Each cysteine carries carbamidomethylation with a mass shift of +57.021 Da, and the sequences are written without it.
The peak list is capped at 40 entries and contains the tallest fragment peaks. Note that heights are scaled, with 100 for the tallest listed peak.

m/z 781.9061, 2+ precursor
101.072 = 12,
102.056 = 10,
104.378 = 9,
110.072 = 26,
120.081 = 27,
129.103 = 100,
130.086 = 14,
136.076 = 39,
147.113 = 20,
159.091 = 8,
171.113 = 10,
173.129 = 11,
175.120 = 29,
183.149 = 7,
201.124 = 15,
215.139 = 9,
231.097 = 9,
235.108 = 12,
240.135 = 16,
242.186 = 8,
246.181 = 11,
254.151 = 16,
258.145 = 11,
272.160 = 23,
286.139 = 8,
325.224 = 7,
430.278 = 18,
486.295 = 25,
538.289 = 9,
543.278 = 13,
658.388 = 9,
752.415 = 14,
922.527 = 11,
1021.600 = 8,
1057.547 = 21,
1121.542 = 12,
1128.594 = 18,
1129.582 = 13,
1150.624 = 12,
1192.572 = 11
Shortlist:
1) IGTVAGCM(ox)VLDGVVR - 99%
PTMs: oxidation on M8
Formula: C65H115N19O21S2
Backbone bonds with an ion: 7 of 14
Observed mass: 1561.798 Da
Order not fixed by the main ion series: I1-G2, G6-V9, L10-D11, G12-V14
Annotation:
| m/z | ion |
|---|---|
| 175.12 | y1 |
| 430.28 | y4 |
| 658.39 | y6 |
| 1121.54 | y10 |
| 1192.57 | y11 |
| 171.11 | b2 |
| 272.16 | b3 |
| 1057.55 | y10-CH4SO |
| 254.15 | b3-H2O |
Probable co-eluting peptide: GDLKEVAVTIYEVK, 2+, precursor 782.44. Ions: y1 147.11, y2 246.18, b3 286.14, y4 538.29, b5 543.28, y6 752.42, y8 922.53

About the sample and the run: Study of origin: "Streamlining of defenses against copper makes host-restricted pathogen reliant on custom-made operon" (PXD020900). Organism(s): Bordetella bronchiseptica. The study examines how Bordetella species cope with copper excess. Bacteria grown in Stainer-Scholte medium with or without 2 mM CuSO4 were analysed by shotgun proteomics of soluble and insoluble fractions to find copper-induced proteins. The sample: material: cells; medium: Stainer-Scholte medium. Protein digestion was performed with trypsin. Data were collected on Q Exactive.